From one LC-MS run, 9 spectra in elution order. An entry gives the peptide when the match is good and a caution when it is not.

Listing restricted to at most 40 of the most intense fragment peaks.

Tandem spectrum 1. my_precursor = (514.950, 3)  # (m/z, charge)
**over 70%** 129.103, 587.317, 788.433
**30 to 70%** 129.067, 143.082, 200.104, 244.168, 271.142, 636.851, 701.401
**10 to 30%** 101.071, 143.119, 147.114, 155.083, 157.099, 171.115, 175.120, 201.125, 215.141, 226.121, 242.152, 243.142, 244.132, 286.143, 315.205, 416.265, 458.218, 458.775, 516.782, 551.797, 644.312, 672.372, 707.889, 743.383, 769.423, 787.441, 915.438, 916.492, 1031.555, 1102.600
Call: GAAAVAADKSGEVAVAR (0.99)
Fragment ions: 587.32 y12++; 788.43 y8; 200.10 b3; 636.85 y13++; 143.08 internal AA; 271.14 b4; 129.07 b2; 701.40 y7; 551.80 y11++; 672.37 y14++; 416.27 y4; 101.07 a2; 707.89 y15++; 1031.56 y10; 244.13 internal DK; 143.12 internal AV-CO; 171.12 internal AV; 175.12 y1; 242.15 internal AAV; 1102.60 y11; 286.14 internal GEV

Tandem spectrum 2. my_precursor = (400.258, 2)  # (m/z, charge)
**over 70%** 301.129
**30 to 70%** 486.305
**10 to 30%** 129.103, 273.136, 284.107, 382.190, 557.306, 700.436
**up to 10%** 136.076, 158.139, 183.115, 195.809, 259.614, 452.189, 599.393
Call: VTLPLTR (0.99)
Fragment ions: 486.31 y4; 700.44 y6; 599.39 y5; 183.12 b2-H2O

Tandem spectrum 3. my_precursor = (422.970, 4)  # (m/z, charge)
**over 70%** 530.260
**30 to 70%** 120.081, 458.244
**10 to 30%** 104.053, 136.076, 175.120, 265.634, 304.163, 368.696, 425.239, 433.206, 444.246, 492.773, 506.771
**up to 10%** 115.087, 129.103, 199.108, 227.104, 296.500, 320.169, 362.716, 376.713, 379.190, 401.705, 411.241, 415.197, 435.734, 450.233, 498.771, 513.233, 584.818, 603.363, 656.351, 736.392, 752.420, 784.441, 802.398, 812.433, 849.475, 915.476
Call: MKLHELYPFPEER (0.99)
Fragment ions: 530.26 y4; 458.24 b7++; 120.08 Imm-F; 265.63 y4++; 304.16 y2; 136.08 Imm-Y; 433.21 y3; 506.77 b8++; 175.12 y1; 104.05 Imm-M; 752.42 b6; 376.71 b6++; 915.48 b7; 513.23 y4-NH3; 415.20 y3-H2O; 199.11 internal PE-CO; 227.10 internal PE; 320.17 b5++

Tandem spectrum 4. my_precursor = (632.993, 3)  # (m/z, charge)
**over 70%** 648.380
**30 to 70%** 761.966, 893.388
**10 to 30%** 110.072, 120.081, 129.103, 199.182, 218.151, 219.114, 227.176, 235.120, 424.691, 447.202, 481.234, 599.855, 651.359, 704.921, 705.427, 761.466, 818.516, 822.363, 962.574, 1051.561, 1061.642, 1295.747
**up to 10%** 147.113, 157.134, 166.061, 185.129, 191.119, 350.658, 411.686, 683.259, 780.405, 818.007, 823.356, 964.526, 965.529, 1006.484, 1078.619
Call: FALAGEDAASALEPEHLR (0.90)
Fragment ions: 120.08 Imm-F; 651.36 y5; 219.11 b2; 110.07 Imm-H; 1051.56 y9; 965.53 y8 iso1; 964.53 y8; 191.12 a2; 780.41 y6

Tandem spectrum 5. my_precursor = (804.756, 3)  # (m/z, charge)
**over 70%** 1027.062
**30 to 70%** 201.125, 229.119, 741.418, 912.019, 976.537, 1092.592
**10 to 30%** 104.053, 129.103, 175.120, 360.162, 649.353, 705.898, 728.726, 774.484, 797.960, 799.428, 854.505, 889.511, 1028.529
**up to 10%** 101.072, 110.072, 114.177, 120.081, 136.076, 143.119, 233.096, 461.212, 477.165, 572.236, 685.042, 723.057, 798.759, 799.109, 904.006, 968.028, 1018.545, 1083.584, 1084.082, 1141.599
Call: DLMTEDLIALRHDDSLLSAKR (0.90)
Fragment ions: 1027.06 y18++; 201.13 a2; 229.12 b2; 1092.59 y19++; 976.54 y17++; 912.02 y16++; 741.42 y13++; 797.96 y14++; 104.05 Imm-M; 854.51 y15++; 728.73 y19+++; 175.12 y1; 774.48 y7; 649.35 y11++; 705.90 y12++; 360.16 b3; 889.51 y8; 798.76 precursor-H2O+++; 110.07 Imm-H; 1084.08 y19-NH3++; 685.04 y18+++; 1018.55 y18-NH3++; 477.17 internal MTED; 233.10 internal MT; 968.03 y17-NH3++; 461.21 b4; 1083.58 y19-H2O++; 1141.60 y10; 572.24 b5-H2O

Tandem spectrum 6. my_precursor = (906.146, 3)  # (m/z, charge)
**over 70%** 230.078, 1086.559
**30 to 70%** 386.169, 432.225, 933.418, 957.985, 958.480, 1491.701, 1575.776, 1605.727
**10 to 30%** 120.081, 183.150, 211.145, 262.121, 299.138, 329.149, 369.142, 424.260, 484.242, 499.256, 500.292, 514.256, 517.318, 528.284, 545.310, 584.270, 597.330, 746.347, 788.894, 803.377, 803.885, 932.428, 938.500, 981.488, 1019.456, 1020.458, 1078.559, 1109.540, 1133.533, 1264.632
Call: LGFNIPLTGDIPDVGESSKNAAEMLK (0.60); else none of these (0.40)
Fragment ions: 1086.56 y21++; 386.17 internal NAAE; 1575.78 y15; 432.23 b4; 545.31 b5; 484.24 internal PLTGD; 120.08 Imm-F; 517.32 a5; 597.33 internal PLTGDI; 1078.56 y10; 528.28 b5-NH3; 981.49 y19++; 1264.63 y12

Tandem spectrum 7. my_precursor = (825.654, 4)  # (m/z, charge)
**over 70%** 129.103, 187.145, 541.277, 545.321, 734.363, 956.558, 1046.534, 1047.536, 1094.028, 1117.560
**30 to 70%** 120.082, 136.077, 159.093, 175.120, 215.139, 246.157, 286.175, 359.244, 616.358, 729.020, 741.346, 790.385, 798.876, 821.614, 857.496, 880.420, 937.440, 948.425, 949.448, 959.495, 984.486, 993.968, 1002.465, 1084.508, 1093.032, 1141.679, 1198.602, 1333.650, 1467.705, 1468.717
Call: TLATWADGADLPTLNYEPATHIFEMPPGDR (0.90)
Fragment ions: 541.28 y5; 734.36 y13++; 187.15 a2; 1002.47 b10; 729.02 y19+++; 215.14 b2; 136.08 Imm-Y; 120.08 Imm-F; 1093.03 y19++; 948.43 y8; 880.42 y15++; 1468.72 b27-NH3++; 1084.51 y19-NH3++; 159.09 Imm-W; 798.88 y14++; 175.12 y1; 937.44 y16++; 993.97 y17++; 1467.71 y13; 741.35 b7-H2O; 286.18 b3
Likely co-fragmented peptide: KPIIYAGGGVIASEASDDLAWLAR (3+), giving 246.16 y2; 359.24 y3; 545.32 y4; 616.36 y5; 857.50 b9; 956.56 b10; 959.50 y8; 1046.53 y9; 1333.65 y12

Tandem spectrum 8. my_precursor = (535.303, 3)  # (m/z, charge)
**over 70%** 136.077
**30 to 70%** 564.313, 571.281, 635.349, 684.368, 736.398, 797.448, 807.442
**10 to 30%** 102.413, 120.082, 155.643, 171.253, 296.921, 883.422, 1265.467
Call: RDDIALLATAFLER (0.90)
Fragment ions: 684.37 b6; 635.35 y5; 736.40 y6; 807.44 y7; 564.31 y4; 571.28 b5; 797.45 b7; 120.08 Imm-F

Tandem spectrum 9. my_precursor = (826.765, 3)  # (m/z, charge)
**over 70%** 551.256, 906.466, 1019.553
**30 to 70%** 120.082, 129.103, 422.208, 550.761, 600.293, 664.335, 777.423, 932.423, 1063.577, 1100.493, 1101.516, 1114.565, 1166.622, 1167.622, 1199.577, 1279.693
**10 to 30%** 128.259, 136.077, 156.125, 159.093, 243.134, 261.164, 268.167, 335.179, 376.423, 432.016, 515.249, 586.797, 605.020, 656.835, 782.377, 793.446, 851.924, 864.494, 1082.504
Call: AWKGSGETDPAVLFLELLESGMK (0.99)
Fragment ions: 906.47 y8; 1019.55 y9; 551.26 y5; 664.34 y6; 1167.62 y10 iso1; 1166.62 y10; 1199.58 b12; 422.21 y4; 777.42 y7; 932.42 b9; 1100.49 b11; 120.08 Imm-F; 1279.69 y11; 129.10 y1-H2O; 600.29 b12++; 550.76 b11++; 1082.50 b11-H2O; 335.18 y3; 159.09 Imm-W; 268.17 internal PAV; 243.13 internal LE; 261.16 internal LF; 656.84 b13++; 515.25 b10++

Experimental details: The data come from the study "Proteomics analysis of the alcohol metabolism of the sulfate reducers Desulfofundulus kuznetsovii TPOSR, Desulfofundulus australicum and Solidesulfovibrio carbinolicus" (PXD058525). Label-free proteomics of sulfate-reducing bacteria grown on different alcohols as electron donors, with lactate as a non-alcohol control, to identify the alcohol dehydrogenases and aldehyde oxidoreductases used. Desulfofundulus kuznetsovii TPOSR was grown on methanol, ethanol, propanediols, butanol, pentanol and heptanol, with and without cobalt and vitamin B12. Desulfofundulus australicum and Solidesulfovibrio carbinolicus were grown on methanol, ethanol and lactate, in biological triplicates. Sample conditions: material: cells; genotype: wild type; treatment: electron donor: methanol; dose: 20 mM; medium: sulfate basal medium with cobalt and vitamin B12; time: mid-exponential phase. Proteolysis was carried out with trypsin. Instrument: Orbitrap Exploris 480, HCD.